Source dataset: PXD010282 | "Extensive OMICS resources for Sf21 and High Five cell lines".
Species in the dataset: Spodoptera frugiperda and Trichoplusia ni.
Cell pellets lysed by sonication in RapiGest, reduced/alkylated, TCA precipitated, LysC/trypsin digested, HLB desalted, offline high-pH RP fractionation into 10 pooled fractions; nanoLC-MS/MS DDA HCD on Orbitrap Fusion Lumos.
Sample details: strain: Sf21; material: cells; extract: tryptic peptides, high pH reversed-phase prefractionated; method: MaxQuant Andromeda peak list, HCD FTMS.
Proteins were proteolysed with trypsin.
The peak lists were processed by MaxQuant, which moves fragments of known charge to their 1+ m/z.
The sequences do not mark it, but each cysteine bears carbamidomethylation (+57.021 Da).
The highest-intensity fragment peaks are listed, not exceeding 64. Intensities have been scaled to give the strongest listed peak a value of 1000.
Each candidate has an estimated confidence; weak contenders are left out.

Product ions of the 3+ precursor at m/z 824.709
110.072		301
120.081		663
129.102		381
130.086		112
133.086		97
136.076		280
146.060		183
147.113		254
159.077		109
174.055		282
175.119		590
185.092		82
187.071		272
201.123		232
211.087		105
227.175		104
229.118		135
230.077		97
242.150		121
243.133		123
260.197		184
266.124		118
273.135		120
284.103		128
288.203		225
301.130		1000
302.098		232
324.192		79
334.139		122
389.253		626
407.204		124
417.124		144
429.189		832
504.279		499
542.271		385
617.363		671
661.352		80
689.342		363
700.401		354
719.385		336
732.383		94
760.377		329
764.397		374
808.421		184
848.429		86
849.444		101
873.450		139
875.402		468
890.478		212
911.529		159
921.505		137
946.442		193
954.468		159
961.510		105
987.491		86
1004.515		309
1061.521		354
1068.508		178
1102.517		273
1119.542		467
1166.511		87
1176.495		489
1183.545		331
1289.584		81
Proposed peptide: YHQLFADADDIDNW[+3.9949]M[+15.9949]LDTLR
Probability correct: 0.90
Runners-up: none
Modifications: oxidation to kynurenine on W14 and oxidation on M15 | Chemical formula: C108H158N28O37S | Calculated mass: 2471.1063 Da | Share of listed intensity explained: 74% | Backbone bonds with an ion: 17 of 19 | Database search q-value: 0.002
Marked peaks: 301.130 -> b2+; 429.189 -> b3+; 617.363 -> y5+; 120.081 -> imm. F; 389.253 -> y3+; 175.119 -> y1+; 504.279 -> y4+; 1176.495 -> b10+; 875.402 -> b7+; 1119.542 -> y9-CH4SO+; 542.271 -> b4+; 764.397 -> y6+; 689.342 -> b5+; 700.401 -> y6-CH4SO+; 1183.545 -> y9+; 760.377 -> b6+; 1004.515 -> y8-CH4SO+; 110.072 -> imm. H; 136.076 -> imm. Y; 187.071 -> internal-AD; 201.123 -> internal-DI-CO; 302.098 -> internal-DAD; 288.203 -> y2+; 890.478 -> y7-CH4SO+; 946.442 -> b8+; 1068.508 -> y8+; 954.468 -> y7+; 417.124 -> internal-DADD; 229.118 -> internal-DI; 334.139 -> internal-FAD; 242.150 -> internal-QL; 273.135 -> a2+; 266.124 -> internal-HQ; 159.077 -> internal-AD-CO; 230.077 -> internal-DN; 732.383 -> a6+; 1166.511 -> y9-NH3+; 1289.584 -> b11+